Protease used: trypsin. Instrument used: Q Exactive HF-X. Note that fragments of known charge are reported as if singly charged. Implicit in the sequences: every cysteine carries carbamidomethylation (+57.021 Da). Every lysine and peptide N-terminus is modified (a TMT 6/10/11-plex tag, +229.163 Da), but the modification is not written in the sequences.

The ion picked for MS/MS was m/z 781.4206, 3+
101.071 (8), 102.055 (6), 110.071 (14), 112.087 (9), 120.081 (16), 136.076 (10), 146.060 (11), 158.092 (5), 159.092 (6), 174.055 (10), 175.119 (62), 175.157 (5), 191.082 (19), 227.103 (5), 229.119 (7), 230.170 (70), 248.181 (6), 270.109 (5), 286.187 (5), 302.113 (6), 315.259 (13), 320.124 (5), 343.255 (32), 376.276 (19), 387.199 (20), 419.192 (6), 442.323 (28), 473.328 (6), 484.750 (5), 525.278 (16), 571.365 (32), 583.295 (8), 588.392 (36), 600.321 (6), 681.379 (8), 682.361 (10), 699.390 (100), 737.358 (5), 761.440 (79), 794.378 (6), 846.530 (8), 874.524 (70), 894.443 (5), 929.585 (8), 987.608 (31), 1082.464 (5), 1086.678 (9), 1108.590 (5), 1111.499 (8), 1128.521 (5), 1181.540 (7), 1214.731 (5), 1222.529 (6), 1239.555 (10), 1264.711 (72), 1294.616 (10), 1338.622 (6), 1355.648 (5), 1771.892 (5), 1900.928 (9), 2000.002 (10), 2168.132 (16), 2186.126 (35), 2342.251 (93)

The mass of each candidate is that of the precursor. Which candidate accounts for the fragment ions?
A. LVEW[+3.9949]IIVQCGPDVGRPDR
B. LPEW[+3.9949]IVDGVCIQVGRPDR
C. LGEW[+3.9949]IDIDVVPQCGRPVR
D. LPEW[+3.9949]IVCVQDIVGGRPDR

Answer A: LVEW[+3.9949]IIVQCGPDVGRPDR. Matched b and y ion counts: 19 for A, 7 for B, 4 for C and 6 for D.

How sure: fairly high
Matched peaks:
101.071,Q immonium
102.055,E immonium
112.087,R-NH3 immonium
158.092,y1-NH3+
159.092,W immonium
175.119,y1+
229.119,int VE
230.170,whole tag
270.109,int GPD
302.113,int EW[+3.9949]-H2O
315.259,a1+
320.124,int EW[+3.9949]
343.255,b1+
387.199,y3+
419.192,int VEW[+3.9949]
442.323,b2+
484.750,y9++
525.278,int PDVGR
571.365,b3+
583.295,y5-NH3+
600.321,y5+
681.379,y6-H2O+
682.361,y6-NH3+
699.390,y6+
761.440,b4+
846.530,a5+
874.524,b5+
894.443,y8-NH3+
987.608,b6+
1086.678,b7+
1111.499,y10-NH3+
1128.521,y10+
1214.731,b8+
1239.555,y11-NH3+
1338.622,y12-NH3+
1355.648,y12+
1771.892,y15+
1900.928,y16+
2000.002,y17+
2168.132,b17+
2342.251,parent+